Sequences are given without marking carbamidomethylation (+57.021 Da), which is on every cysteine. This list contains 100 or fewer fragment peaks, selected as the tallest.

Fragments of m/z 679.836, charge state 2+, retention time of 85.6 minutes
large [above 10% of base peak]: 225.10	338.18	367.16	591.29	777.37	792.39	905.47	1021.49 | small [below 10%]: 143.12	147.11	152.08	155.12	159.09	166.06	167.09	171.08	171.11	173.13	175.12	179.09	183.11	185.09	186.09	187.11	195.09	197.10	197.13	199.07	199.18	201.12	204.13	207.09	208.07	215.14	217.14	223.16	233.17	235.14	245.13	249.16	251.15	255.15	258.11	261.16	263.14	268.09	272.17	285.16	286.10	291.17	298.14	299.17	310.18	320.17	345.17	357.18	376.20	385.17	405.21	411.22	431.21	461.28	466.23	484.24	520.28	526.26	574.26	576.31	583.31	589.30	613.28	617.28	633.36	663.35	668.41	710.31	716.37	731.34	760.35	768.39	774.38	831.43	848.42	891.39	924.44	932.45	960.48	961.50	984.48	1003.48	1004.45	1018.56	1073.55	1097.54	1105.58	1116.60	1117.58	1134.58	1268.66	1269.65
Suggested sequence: SHLPFWWNSGK
Chance of being right: 0.99
Alternative assignments: -
Mods: none; Theoretical neutral mass: 1357.6568 Da; Backbone bonds with an ion: 9 of 10; Precursor neutral mass: 1357.657 Da; Order taken from the database: S1-H2
Interpreted peaks:
m/z 147.11: y1
m/z 159.09: imm(W)
m/z 187.11: y2-17
m/z 197.10: a2
m/z 204.13: y2
m/z 207.09: b2-18
m/z 217.14: internal PF-28
m/z 223.16: internal HL-28
m/z 225.10: b2
m/z 245.13: internal PF
m/z 251.15: internal HL
m/z 291.17: y3
m/z 320.17: b3-18
m/z 338.18: b3
m/z 405.21: y4
m/z 431.21: internal PFW
m/z 574.26: y5-17
m/z 591.29: y5
m/z 731.34: internal PFWWN
m/z 768.39: b6
m/z 777.37: y6
m/z 924.44: y7
m/z 1003.48: y8-18
m/z 1021.49: y8
m/z 1134.58: y9

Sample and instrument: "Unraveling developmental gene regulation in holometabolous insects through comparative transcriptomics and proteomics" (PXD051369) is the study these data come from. The sample derives from Bombyx mori. Sample conditions: material: whole animal; time: pupa, day 3 post-pupation; stage: pupa. Protease used: trypsin. Peptides were fragmented with HCD and the spectra were recorded on Orbitrap Exploris 480.